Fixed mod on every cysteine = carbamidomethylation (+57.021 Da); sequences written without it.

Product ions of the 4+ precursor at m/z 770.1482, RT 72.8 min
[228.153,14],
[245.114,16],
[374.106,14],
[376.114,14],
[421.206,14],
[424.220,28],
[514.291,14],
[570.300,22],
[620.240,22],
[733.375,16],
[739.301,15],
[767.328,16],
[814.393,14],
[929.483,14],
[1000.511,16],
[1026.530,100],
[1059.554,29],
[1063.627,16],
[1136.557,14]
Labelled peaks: 929.483 = y8; 1026.530 = y9; 1059.554 = b10; 570.300 = internal PMEVI
Peptide matches:
#1 YQALGAELNVLPFCSQFIPMEVINAPR, probability 60%
Observed mass: 3076.564 Da

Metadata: The sample is from Mus musculus. The sample: material: liver. Enzyme: trypsin. Spectrometer: TripleTOF 5600.